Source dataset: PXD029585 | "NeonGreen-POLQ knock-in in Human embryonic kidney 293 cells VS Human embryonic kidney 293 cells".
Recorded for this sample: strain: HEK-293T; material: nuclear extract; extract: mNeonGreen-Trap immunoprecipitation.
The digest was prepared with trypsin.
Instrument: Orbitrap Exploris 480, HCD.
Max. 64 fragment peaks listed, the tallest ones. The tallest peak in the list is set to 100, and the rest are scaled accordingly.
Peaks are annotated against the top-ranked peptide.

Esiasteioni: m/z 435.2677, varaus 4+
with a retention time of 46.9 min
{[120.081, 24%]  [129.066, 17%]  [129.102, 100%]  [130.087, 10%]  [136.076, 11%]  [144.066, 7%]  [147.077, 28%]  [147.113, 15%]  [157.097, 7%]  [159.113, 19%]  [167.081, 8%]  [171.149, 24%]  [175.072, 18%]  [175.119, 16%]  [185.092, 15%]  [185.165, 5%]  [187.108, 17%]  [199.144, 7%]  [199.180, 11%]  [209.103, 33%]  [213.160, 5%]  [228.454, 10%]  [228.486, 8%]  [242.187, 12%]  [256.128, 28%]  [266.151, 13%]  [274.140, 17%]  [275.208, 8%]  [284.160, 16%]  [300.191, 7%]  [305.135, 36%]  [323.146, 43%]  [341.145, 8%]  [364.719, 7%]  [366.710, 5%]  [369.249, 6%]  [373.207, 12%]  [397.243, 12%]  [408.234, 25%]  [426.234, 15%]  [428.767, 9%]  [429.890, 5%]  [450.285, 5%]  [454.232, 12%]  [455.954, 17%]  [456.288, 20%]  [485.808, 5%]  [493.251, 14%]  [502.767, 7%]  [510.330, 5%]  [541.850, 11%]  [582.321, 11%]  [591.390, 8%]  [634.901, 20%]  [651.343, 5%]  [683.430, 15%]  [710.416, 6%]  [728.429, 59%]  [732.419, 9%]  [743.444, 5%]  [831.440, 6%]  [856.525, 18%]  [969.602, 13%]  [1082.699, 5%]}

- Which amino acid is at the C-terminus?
  It is lysine (K).

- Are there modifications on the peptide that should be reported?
  No modifications to list.

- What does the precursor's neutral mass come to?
  Using (m/z − 1.00728) × 4, the mass is 1737.042 Da.

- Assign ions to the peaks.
  y1+ 147.113, y2+ 275.208, y6+ 728.429, y6++ 364.719, y7+ 856.525, y7++ 428.767, y8+ 969.602, y9+ 1082.699, y9++ 541.850, y10++ 591.390, y11++ 634.901, y12++ 683.430, y12+++ 455.954, b2+ 175.072, b3+ 274.140, b4+ 373.207, b14++ 732.419, y1-H2O+ 129.102, y1-NH3+ 130.087, y6-H2O+ 710.416, b3-H2O+ 256.128, a2+ 147.077, int. VPS-H2O 266.151, int. VPS 284.160, int. SVI 300.191, int. PEN 341.145, int. PSVI 397.243, int. PENI 454.232, int. PSVIL 510.330, int. PENIK 582.321, y12+++ M+1 456.288

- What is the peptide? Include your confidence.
  SSVVPSVILKPENIKK
Certainty: very high, 99%
Other candidates: n/a

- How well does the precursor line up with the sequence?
  By calculation the m/z is 435.2673, which means an error of +1.0 ppm.

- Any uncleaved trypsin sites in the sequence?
  1 missed: after K15.

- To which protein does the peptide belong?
  Origin recognition complex subunit 1 (ORC1, Q13415), residues 345 to 360.